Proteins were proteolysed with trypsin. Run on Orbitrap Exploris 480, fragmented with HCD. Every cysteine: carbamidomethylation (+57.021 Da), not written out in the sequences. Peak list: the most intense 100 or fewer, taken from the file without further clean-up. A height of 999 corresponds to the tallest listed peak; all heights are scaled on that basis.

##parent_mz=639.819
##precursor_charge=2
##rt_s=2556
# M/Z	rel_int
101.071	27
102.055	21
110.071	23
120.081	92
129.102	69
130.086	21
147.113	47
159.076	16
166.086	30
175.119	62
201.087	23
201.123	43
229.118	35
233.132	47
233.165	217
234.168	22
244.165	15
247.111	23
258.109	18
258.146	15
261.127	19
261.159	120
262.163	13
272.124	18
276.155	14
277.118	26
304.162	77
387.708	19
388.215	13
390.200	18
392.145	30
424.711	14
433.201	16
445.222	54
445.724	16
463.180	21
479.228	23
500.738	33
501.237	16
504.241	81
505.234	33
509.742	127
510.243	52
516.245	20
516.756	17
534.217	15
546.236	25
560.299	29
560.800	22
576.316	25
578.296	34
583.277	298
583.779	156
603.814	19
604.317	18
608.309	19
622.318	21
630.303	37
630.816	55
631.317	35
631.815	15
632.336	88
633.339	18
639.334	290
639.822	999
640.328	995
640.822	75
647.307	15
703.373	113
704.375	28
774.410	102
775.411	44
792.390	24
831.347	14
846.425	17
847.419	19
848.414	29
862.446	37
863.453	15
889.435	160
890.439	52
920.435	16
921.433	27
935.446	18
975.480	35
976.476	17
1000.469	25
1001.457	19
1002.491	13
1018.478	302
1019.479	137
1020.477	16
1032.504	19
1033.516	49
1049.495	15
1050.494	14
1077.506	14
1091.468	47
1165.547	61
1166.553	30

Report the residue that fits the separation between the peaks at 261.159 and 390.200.
The peaks are 129.041 apart, matching glutamate (E) with residue mass 129.043.

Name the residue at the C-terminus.
Arginine (R)

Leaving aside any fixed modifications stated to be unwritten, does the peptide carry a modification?
Modifications to report: none.

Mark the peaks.
m/z 175.119: y1 +R
m/z 304.162: y2 +E
m/z 433.201: y3 +E
m/z 504.241: y4 +A
m/z 632.336: y5 +K
m/z 703.373: y6 +A
m/z 774.410: y7 +A
m/z 387.708: y7++
m/z 889.435: y8 +D
m/z 445.222: y8++
m/z 1018.478: y9 +E
m/z 509.742: y9++
m/z 1165.547: y10 +F
m/z 583.277: y10++
m/z 261.159: b2 +IF
m/z 390.200: b3 +E
m/z 505.234: b4 +D
m/z 647.307: b6 +AA
m/z 975.480: b9 +KAE
m/z 1000.469: y9-H2O
m/z 1001.457: y9-NH3
m/z 500.738: y9-H2O++
m/z 233.165: a2
m/z 630.816: prec-H2O++
m/z 639.822: prec++
m/z 201.087: int AE
m/z 258.109: int DAA
m/z 277.118: int FE
m/z 392.145: int FED
m/z 463.180: int FEDA
m/z 102.055: E immonium
m/z 120.081: F immonium
m/z 234.168: a2 iso1
m/z 262.163: b2 iso1
m/z 445.724: y8++ iso1
m/z 501.237: y9-H2O++ iso1
m/z 510.243: y9++ iso1
m/z 583.779: y10++ iso1
m/z 631.317: prec-H2O++ iso1
m/z 631.815: prec-H2O++ iso2
m/z 633.339: y5 iso1
m/z 640.328: prec++ iso1
m/z 704.375: y6 iso1
m/z 775.411: y7 iso1
m/z 890.439: y8 iso1
m/z 976.476: b9 iso1
m/z 1019.479: y9 iso1
m/z 1020.477: y9 iso2
m/z 1166.553: y10 iso1

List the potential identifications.
IFEDAAKAEER
Certainty: high

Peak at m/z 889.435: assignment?
What appears at m/z 889.435 is y8, namely the last 8 residues (DAAKAEER), charge 1+.

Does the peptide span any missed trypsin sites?
1, after K7.

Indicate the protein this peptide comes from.
Small ribosomal subunit protein bS1 (DW712_15635, A0A414L768, Bacteroides intestinalis), residues 540 to 550 (shared; other genes: 1).

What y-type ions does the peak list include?
y1, y2, y3, y4, y5, y6, y7, y8, y9 and y10.